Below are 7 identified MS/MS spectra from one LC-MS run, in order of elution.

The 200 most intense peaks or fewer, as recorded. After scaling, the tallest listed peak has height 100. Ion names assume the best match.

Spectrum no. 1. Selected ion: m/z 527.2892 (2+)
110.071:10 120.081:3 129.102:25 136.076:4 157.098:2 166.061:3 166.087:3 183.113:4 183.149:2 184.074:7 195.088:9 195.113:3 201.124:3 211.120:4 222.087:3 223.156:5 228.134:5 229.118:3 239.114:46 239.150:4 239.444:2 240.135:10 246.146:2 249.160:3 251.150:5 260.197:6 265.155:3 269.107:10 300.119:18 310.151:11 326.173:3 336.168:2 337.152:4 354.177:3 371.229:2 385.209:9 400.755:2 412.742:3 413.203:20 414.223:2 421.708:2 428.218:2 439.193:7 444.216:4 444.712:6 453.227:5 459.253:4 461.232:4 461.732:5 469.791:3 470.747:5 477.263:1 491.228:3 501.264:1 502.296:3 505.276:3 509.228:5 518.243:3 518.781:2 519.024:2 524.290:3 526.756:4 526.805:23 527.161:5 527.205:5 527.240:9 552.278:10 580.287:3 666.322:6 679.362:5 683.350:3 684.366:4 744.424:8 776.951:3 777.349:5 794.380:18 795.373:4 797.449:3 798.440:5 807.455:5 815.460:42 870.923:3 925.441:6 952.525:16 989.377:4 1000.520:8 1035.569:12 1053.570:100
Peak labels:
ion	m/z
y2	260.197
y4	502.296
y6	744.424
y7	815.460
y8	952.525
b2	239.114
b3	310.151
b4	439.193
b5	552.278
b6	666.322
b7	794.380
y3-NH3	371.229
y7-H2O	797.449
y7-NH3	798.440
b7-NH3	777.349
b8-NH3++	453.227
a2	211.120
parent	1053.570
immonium H	110.071
Proposed peptide: THAEINQKL (confidence 0.99)
PTMs: none
Calculated monoisotopic mass: 1052.5615 Da
Precursor error: +2.3 ppm
Protein match: Constitutive coactivator of peroxisome proliferator-activated receptor gamma (FAM120B, Q96EK7)

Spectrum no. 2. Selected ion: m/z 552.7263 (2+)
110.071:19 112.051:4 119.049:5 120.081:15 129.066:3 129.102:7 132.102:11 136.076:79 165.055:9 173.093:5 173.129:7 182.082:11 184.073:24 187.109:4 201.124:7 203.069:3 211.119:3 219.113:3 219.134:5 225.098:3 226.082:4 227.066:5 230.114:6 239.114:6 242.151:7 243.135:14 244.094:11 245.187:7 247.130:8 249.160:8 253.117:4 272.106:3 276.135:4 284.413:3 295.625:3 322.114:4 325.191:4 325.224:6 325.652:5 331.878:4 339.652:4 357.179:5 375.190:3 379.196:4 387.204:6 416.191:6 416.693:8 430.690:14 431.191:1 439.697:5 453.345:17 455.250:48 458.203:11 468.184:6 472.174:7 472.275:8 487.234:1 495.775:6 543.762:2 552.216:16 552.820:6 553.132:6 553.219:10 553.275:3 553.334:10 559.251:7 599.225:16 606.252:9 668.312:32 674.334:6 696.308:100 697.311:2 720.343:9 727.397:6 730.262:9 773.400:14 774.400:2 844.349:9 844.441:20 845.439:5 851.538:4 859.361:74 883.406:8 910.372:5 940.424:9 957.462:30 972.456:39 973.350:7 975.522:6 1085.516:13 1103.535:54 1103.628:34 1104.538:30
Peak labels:
ion	m/z
y1	132.102
y2	247.130
y3	375.190
b2	225.098
b4	468.184
b5	599.225
b6	730.262
b8	973.350
y3-H2O	357.179
b3-H2O	322.114
b4-NH3++	226.082
immonium H	110.071
Proposed peptide: SHDQMMQDI (confidence 0.90)
PTMs: none
Calculated monoisotopic mass: 1103.4376 Da
Precursor error: +0.4 ppm
Protein match: Peripheral plasma membrane protein CASK (CASK, O14936)

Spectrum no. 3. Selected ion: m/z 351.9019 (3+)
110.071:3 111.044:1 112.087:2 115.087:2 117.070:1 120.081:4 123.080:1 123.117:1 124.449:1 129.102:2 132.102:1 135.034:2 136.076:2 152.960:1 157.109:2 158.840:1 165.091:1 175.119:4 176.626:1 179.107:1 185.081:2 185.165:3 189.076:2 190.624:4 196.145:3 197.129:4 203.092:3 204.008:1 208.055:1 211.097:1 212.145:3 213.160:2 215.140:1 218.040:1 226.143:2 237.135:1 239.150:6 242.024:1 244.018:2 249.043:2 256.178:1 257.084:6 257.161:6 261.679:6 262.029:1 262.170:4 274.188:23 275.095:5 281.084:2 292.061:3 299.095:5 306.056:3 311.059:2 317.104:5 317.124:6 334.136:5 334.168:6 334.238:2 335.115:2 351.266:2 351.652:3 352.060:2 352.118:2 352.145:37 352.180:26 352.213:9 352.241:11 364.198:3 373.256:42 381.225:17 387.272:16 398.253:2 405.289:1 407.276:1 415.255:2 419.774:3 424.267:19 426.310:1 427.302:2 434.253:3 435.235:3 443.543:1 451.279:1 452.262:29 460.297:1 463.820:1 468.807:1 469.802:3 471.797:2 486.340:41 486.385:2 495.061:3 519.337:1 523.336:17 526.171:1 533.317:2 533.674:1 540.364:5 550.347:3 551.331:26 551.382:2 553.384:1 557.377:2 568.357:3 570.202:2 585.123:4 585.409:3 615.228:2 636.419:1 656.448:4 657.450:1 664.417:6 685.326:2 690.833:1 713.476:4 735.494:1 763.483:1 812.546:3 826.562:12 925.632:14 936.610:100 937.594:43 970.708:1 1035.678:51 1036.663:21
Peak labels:
ion	m/z
y2	274.188
y3	373.256
y4	486.340
y5	585.409
y6	656.448
y7	812.546
y8	925.632
b3	398.253
b5	568.357
b8	936.610
b8++	468.807
y2-H2O	256.178
y2-NH3	257.161
b3-NH3	381.225
b3-H2O++	190.624
b4-H2O	451.279
b4-NH3	452.262
b4-H2O++	226.143
b5-H2O	550.347
b5-NH3	551.331
b6-NH3	664.417
b7-NH3	763.483
b8-NH3++	460.297
a5	540.364
int. VI-CO	185.165
int. VI	213.160
immonium R-NH3	112.087
y6 M+1	657.450
Proposed peptide: QLRAVIVRV (confidence 0.99)
PTMs: none
Calculated monoisotopic mass: 1052.6818 Da
Precursor error: +1.9 ppm
Protein match: Cytoplasmic dynein 1 heavy chain 1 (DYNC1H1, Q14204)

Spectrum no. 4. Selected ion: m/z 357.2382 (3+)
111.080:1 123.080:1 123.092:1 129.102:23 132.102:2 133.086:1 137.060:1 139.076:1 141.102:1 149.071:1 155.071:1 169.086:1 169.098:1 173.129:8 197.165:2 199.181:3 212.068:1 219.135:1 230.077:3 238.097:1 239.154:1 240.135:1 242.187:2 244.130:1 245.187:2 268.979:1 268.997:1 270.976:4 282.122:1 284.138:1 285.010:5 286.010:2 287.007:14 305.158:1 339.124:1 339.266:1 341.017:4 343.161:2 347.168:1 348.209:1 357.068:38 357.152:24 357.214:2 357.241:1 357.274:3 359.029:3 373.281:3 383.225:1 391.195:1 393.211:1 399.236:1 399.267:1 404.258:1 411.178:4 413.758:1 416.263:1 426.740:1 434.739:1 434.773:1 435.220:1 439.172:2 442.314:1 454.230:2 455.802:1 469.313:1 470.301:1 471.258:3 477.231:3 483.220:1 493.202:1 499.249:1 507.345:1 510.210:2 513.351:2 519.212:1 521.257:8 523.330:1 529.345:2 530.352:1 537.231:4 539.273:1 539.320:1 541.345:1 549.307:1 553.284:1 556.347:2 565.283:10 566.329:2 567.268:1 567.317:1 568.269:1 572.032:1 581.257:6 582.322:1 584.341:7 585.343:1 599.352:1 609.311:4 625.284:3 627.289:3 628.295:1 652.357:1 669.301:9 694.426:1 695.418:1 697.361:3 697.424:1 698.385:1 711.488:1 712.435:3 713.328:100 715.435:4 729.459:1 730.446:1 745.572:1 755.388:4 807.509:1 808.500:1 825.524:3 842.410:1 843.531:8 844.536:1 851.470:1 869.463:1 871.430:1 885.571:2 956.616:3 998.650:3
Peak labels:
ion	m/z
y1	132.102
y2	245.187
y3	373.281
y6	715.435
y7	843.531
y8	956.616
b4	470.301
b5	584.341
b6	697.424
b7	825.524
y7-NH3++	413.758
b5-H2O	566.329
b5-NH3	567.317
b7-H2O	807.509
b7-NH3	808.500
b7-H2O++	404.258
a2	199.181
a5	556.347
parent+++	357.241
b5 M+1	585.343
y7 M+1	844.536
Proposed peptide: ILKDNIKLL (confidence 0.90)
PTMs: none
Calculated monoisotopic mass: 1068.6907 Da
Precursor error: +1.9 ppm
Protein match: Utrophin (UTRN, P46939)

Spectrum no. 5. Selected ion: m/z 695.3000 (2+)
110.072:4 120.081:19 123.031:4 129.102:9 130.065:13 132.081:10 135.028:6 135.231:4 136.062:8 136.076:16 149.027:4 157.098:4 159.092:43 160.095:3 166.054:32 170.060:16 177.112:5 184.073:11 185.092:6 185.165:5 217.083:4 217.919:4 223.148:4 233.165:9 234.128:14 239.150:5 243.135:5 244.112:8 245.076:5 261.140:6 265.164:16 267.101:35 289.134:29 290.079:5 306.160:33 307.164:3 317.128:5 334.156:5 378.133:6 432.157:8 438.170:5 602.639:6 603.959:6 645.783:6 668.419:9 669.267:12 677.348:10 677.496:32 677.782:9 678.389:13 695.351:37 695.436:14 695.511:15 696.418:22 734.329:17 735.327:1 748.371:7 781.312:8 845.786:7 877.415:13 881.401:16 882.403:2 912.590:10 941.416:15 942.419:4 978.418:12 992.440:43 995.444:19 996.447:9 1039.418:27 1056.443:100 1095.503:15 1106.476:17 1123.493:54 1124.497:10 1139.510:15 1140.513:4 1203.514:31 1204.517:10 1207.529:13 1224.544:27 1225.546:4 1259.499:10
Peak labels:
ion	m/z
y1	166.054
y2	267.101
y7	941.416
y8	1056.443
y9	1203.514
b2	334.156
b5	734.329
b6	881.401
b7	995.444
b8	1123.493
b9	1224.544
y3-NH3	378.133
y6-CH4SO	748.371
y7-CH4SO	877.415
y8-CH4SO	992.440
y8-NH3	1039.418
y9-CH4SO	1139.510
b7-NH3	978.418
b8-NH3	1106.476
b9-NH3	1207.529
a2	306.160
a8	1095.503
int. DE-CO	217.083
int. DE	245.076
immonium F	120.081
immonium W	159.092
immonium W M+1	160.095
a2 M+1	307.164
b5 M+1	735.327
b6 M+1	882.403
y7 M+1	942.419
b7 M+1	996.447
b8 M+1	1124.497
y9-CH4SO M+1	1140.513
y9 M+1	1204.517
b9 M+1	1225.546
Proposed peptide: WFDERFNQTM[Oxidation] (confidence 0.99)
PTMs: oxidation on M10
Calculated monoisotopic mass: 1388.5819 Da
Precursor error: +2.5 ppm
Protein match: CMP-N-acetylneuraminate-beta-galactosamide-alpha-2,3-sialyltransferase 1 (ST3GAL1, Q11201)

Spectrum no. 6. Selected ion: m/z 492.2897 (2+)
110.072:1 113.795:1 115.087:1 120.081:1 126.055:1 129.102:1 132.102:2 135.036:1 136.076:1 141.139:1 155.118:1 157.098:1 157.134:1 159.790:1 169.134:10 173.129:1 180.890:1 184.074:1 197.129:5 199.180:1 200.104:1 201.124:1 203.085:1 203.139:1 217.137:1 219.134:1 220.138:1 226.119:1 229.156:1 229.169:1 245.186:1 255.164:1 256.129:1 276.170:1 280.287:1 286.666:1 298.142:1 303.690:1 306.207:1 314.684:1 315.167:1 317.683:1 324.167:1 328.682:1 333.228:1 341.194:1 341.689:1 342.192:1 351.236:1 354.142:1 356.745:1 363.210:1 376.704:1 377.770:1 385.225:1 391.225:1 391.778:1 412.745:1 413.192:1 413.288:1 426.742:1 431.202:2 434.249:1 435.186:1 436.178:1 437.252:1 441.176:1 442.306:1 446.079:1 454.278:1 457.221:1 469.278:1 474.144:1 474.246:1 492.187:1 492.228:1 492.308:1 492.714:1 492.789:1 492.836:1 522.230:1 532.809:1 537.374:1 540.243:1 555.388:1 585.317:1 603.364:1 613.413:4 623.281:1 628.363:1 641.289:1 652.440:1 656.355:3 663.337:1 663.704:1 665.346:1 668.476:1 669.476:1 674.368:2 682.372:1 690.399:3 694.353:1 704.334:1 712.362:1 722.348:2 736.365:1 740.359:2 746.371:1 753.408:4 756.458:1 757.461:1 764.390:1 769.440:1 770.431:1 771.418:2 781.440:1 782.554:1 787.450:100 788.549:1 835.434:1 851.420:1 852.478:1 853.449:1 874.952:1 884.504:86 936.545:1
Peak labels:
ion	m/z
y1	132.102
y2	203.139
y5	603.364
y6	690.399
y7	787.450
y8	884.504
b2	197.129
b7	781.440
b7++	391.225
b8	852.478
b8++	426.742
y7-H2O	769.440
y7-NH3	770.431
y7-H2O++	385.225
b3-H2O	276.170
a2	169.134
int. MA	203.085
int. PSR	341.194
int. PSRL	454.278
int. PSRLM	585.317
int. PSRLMA	656.355
int. PPSRLM	682.372
Proposed peptide: VPPSRLMAL (confidence 0.99)
PTMs: none
Calculated monoisotopic mass: 982.5634 Da
Precursor error: +1.5 ppm
Protein match: WD40 repeat-containing protein SMU1 (SMU1, Q2TAY7)

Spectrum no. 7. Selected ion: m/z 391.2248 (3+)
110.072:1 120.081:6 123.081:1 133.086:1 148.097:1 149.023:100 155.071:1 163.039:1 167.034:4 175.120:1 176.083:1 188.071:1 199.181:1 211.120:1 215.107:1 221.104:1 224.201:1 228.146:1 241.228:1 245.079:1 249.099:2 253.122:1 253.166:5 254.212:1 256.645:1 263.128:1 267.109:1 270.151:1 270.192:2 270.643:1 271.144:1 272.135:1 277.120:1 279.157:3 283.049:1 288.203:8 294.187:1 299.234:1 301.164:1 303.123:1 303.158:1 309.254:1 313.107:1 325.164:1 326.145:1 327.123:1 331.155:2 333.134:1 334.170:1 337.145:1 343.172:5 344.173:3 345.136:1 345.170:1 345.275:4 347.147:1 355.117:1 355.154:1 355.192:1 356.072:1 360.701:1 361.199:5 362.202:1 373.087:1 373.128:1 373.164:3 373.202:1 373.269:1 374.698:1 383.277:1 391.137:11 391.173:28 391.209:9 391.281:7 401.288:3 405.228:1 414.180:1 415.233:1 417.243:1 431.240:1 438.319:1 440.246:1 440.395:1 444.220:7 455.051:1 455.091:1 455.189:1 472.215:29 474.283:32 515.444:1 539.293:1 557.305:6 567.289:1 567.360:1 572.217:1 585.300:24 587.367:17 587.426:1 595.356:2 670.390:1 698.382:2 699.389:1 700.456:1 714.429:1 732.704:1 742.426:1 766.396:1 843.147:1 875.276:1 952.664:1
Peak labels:
ion	m/z
y2	361.199
y3	474.283
y4	587.367
y4++	294.187
y5	700.456
b2	228.146
b3	343.172
b4	472.215
b5	585.300
b6	698.382
b2-NH3	211.120
b3-H2O	325.164
b3-NH3	326.145
b4-NH3	455.189
b5-H2O	567.289
a4	444.220
a5	557.305
a6	670.390
int. DE	245.079
int. LR	270.192
int. RD	272.135
int. ILR	383.277
b3 M+1	344.173
y2 M+1	362.202
b6 M+1	699.389
Proposed peptide: ARDELILRW (confidence 0.99)
PTMs: none
Calculated monoisotopic mass: 1170.6509 Da
Precursor error: +1.4 ppm
Protein match: Pre-mRNA-splicing regulator WTAP (WTAP, Q15007)

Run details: Sample origin: Homo sapiens. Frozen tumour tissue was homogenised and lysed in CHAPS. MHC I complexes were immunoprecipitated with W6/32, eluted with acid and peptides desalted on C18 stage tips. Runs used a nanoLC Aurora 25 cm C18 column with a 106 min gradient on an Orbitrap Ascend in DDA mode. Sample details: material: primary tumor tissue (colon); clinical group: colorectal adenocarcinoma; extract: HLA class I peptides (W6/32 immunoprecipitation). The peptides were measured without protease digestion. Measurements were performed with Orbitrap Ascend as the instrument.